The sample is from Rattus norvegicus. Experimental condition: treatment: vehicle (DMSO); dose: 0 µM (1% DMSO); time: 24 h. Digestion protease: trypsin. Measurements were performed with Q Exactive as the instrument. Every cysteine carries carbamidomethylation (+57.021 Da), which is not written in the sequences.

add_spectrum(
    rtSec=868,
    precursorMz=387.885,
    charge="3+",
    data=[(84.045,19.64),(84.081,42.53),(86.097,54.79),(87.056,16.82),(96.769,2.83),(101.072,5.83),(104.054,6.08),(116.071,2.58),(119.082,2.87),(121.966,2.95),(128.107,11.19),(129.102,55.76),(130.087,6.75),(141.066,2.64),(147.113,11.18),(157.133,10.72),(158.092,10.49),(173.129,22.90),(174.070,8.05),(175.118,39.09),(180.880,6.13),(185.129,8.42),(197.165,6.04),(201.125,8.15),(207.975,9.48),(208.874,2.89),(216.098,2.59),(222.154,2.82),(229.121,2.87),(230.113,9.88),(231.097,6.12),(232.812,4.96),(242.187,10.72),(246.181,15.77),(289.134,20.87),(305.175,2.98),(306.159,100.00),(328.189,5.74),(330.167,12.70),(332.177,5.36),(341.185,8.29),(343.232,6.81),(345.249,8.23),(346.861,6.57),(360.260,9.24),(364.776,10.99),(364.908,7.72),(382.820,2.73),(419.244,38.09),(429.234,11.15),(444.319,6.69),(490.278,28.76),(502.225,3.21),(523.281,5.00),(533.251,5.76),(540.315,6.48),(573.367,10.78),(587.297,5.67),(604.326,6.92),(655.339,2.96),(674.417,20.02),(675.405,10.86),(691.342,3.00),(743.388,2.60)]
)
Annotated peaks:
175.118,y1 +R
306.159,y2 +M
419.244,y3 +I
490.278,y4 +A
604.326,y5 +N
691.342,y6 +S
242.187,b2 +KI
343.232,b3 +T
158.092,y1-NH3
289.134,y2-NH3
587.297,y5-NH3
540.315,b5-H2O
655.339,b6-NH3
157.133,int AI-CO
185.129,int AI
216.098,int QS
230.113,int TQ
84.045,immonium Q-NH3
84.081,immonium K-NH3
86.097,immonium L/I
87.056,immonium N
101.072,immonium Q
104.054,immonium M
Candidate: KITQSNAIMR
Conf.: very high, 99%
Other candidates: nothing close
Modifications: none
Theoretical neutral mass: 1160.6336 Da
Share of listed intensity explained: 57%
Cleavages seen: 8 of 9
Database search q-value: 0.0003
Neutral mass: 1160.633 Da
Order not fixed by the main ion series: K1-I2
Apparently also in the isolation window: VTEVVVK (2+, m/z 387.24): y1 147.113, b2 201.125, y2 246.181, b3 330.167, y3 345.249, b4 429.234, y4 444.319